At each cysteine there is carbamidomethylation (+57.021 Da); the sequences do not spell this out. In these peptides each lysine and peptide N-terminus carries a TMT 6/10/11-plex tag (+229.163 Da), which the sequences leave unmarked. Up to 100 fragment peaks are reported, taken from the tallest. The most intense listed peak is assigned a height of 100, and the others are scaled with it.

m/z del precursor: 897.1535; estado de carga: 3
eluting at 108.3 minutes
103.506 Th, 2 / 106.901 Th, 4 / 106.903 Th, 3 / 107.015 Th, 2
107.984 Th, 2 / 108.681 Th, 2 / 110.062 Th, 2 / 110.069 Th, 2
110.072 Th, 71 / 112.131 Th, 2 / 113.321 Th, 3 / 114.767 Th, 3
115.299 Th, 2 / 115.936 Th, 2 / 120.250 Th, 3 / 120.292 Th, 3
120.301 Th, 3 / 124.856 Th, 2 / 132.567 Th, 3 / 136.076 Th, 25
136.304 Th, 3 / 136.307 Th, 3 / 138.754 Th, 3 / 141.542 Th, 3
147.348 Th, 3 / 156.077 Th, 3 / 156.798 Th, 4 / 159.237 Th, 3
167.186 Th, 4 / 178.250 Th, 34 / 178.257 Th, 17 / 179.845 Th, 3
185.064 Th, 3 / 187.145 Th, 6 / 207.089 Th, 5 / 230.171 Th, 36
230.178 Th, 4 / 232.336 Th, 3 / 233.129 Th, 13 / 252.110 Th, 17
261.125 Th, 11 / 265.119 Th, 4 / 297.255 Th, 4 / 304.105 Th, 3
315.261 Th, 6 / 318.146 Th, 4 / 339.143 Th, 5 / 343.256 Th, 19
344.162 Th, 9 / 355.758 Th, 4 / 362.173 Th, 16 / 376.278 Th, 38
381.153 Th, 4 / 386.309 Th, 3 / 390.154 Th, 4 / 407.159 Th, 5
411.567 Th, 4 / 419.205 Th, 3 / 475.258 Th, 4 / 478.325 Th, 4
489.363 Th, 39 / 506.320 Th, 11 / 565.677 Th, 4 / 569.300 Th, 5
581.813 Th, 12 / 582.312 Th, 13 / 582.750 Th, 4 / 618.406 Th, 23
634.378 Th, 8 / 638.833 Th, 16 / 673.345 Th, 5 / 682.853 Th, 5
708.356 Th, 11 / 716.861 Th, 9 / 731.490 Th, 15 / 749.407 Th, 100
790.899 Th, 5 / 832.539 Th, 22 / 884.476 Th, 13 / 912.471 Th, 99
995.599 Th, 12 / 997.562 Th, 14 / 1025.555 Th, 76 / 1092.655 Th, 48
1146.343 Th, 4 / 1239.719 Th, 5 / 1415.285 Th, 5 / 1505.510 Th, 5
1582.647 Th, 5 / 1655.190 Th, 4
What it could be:
- LYQDYIHNSSFPYTLELK: very high
Mods: only the fixed ones
Formula: C121[13C]8H191N25[15N]2O35
Error: +6.8 ppm
Bond coverage: 16 of 17
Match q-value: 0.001
Precursor neutral mass: 2688.439 Da
Peak labels: y1 at 376.278 | y2 at 489.363 | y3 at 618.406 | y4 at 731.490 | y5 at 832.539 | y6 at 995.599 | y7 at 1092.655 | y8 at 1239.719 | b1 at 343.256 | b2 at 506.320 | b3 at 634.378 | b4 at 749.407 | b5 at 912.471 | b6 at 1025.555 | b7(2+) at 581.813 | b8(2+) at 638.833 | b9-18(2+) at 673.345 | b10-18(2+) at 716.861 | a1 at 315.261 | a2 at 478.325 | a5 at 884.476 | a6 at 997.562 | PY-28 internal at 233.129 | HN internal at 252.110 | PY internal at 261.125 | YT internal at 265.119 | HNS internal at 339.143 | PYT-18 internal at 344.162 | PYT internal at 362.173 | YQD internal at 407.159 | PYTL internal at 475.258 | imm. H at 110.072 | imm. Y at 136.076 | whole tag at 230.171 | b7(2+)+i at 582.312

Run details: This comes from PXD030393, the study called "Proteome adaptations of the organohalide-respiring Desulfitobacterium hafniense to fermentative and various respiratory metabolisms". This one is from Desulfitobacterium hafniense DCB-2. Conditions of this sample: strain: DCB-2; material: cells; extract: OFF-Gel peptide fraction; fraction: 05. Proteins were proteolysed with trypsin. How were the spectra acquired? On Orbitrap Fusion Lumos, using HCD.